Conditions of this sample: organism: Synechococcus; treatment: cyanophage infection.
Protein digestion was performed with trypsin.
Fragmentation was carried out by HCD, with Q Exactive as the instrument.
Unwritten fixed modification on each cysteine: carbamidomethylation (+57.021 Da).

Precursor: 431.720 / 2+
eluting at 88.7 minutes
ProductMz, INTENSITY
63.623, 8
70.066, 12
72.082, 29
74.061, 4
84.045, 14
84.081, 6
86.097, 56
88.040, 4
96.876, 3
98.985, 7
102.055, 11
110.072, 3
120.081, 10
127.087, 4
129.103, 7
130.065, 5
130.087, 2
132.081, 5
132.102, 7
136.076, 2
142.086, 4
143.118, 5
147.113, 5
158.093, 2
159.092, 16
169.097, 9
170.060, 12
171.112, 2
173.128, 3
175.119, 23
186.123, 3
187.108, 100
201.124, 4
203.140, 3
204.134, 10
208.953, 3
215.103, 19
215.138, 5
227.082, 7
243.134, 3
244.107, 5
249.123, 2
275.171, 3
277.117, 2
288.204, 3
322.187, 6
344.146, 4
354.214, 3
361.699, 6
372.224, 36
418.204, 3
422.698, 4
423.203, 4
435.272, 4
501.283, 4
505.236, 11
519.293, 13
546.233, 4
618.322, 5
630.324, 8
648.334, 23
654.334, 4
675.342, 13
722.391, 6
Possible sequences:
1) DVEFPAGK, probability 99%
PTMs: none
Elemental formula: C39H59N9O13
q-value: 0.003
Neutral mass: 861.425 Da
Termini: one end was not made by the enzyme
Peak labels:
| m/z | ion |
|---|---|
| 70.07 | P immonium |
| 72.08 | V immonium |
| 84.05 | E-H2O immonium |
| 84.08 | K-NH3 immonium |
| 88.04 | a1 |
| 102.06 | E immonium |
| 120.08 | F immonium |
| 129.10 | y1-H2O |
| 130.09 | y1-NH3 |
| 147.11 | y1 |
| 169.10 | internal PA |
| 186.12 | y2-H2O |
| 187.11 | a2 |
| 204.13 | y2 |
| 215.10 | b2 |
| 249.12 | internal EF-CO |
| 275.17 | y3 |
| 277.12 | internal EF |
| 344.15 | b3 |
| 354.21 | y4-H2O |
| 372.22 | y4 |
| 423.20 | precursor-NH3^2+ |
| 519.29 | y5 |
| 630.32 | y6-H2O |
| 648.33 | y6 |